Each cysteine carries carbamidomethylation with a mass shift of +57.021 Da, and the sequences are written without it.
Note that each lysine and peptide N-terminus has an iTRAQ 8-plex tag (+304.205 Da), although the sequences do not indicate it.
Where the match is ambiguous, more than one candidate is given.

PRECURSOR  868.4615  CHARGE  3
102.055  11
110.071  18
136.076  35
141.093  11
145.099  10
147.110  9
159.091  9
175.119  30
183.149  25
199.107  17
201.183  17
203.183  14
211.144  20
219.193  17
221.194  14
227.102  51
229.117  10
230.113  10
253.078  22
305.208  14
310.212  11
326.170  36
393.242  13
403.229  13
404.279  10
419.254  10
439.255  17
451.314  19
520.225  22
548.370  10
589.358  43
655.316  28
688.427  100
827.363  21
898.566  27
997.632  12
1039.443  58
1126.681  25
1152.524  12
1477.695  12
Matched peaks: {"E immonium": 102.055, "H immonium": 110.071, "y1": 175.119, "int PI-CO": 183.149, "int EP-CO": 199.107, "int PI": 211.144, "int EP": 227.102, "int VE": 229.117, "int LVP": 310.212, "int VEP": 326.170, "y3": 403.229, "b1": 419.254, "int PIVE": 439.255, "y9(2+)": 520.225, "b3": 589.358, "y5": 655.316, "b4": 688.427, "y7": 827.363, "b6": 898.566, "b7": 997.632, "y9": 1039.443, "b8": 1126.681, "y10": 1152.524, "y13": 1477.695}
Candidate: NGLVPIVEPEVLPDGDHDLDR
Probability: 0.99
Modifications: only the fixed ones
Chemical formula: C107[13C]7H183N30[15N]O38
Calculated mass: 2602.3545 Da
Precursor error: +3.1 ppm
Intensity explained: 73%
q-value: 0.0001
Neutral mass: 2602.363 Da
Cleavage: one end was not made by the enzyme

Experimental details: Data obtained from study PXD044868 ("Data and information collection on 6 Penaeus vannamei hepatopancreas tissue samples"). The sample under study is from Penaeus vannamei. The sample: material: hepatopancreas; treatment: white spot syndrome virus infection; time: 12 h post infection. The proteins underwent trypsin digestion. Measurements were performed with Q Exactive HF as the instrument.